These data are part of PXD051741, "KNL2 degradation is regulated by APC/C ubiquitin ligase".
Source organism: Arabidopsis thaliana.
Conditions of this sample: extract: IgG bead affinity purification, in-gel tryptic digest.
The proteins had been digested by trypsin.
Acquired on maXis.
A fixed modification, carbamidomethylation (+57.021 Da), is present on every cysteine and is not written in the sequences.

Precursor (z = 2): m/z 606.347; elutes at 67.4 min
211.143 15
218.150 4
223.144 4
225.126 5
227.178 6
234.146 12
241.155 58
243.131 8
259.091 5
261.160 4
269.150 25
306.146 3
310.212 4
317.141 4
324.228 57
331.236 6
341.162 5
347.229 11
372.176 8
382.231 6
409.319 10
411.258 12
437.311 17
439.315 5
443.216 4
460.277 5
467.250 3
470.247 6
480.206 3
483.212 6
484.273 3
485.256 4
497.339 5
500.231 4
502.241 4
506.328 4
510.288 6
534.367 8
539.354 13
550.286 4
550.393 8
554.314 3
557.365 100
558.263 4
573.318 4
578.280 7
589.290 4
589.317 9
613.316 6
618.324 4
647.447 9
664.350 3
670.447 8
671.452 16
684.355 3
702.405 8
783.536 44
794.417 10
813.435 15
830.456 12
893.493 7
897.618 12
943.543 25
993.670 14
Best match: (+26.02)-ELLQLEELAK, probability 85%
PTMs: an acetaldehyde adduct on the N-terminus | Backbone bonds with an ion: 7 of 9 | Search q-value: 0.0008 | Neutral mass: 1210.679 Da
Peaks accounted for: y(2) 218.150 | a(2) 241.155 | b(2) 269.150 | y(3) 331.236 | LEE internal 372.176 | b(3) 382.231 | EELA internal 443.216 | y(4) 460.277 | LQLE internal 484.273 | LEEL internal 485.256 | QLEE internal 500.231 | b(4) 510.288 | y(5) 589.317 | y(6) 702.405 | y(7)-17 813.435 | y(7) 830.456 | y(8) 943.543